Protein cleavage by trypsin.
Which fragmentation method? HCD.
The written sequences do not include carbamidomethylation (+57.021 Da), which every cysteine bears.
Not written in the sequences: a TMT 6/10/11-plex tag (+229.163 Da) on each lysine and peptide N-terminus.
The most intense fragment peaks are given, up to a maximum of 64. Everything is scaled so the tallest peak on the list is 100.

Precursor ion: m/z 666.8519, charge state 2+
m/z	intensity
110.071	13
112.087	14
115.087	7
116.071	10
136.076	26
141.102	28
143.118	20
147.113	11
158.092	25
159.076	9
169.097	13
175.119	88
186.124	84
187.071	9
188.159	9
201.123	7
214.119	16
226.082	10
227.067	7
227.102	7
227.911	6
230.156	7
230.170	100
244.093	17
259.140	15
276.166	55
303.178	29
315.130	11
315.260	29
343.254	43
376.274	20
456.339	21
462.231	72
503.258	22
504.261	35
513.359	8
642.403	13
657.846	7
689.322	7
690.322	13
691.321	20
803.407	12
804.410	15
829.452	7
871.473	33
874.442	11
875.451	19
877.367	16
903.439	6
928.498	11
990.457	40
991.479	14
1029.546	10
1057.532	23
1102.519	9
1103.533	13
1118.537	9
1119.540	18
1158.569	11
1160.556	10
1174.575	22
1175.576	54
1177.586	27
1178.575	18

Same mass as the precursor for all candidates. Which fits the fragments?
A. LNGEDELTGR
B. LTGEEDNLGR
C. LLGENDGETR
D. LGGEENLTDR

The answer is LLGENDGETR, option C. Ion types: b and y; matched: 4 for A, 5 for B, 12 for C and 4 for D.

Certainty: confident, 99%
Annotation:
- Imm-R-NH3, 112.087
- y1-NH3, 158.092
- y1, 175.119
- intact tag, 230.170
- y2-NH3, 259.140
- y2, 276.166
- a1, 315.260
- b1, 343.254
- b2, 456.339
- y4, 462.231
- b3, 513.359
- b4, 642.403
- parent-H2O²⁺, 657.846
- b6, 871.473
- y8, 877.367
- b7, 928.498
- y9, 990.457
- a8, 1029.546
- b8, 1057.532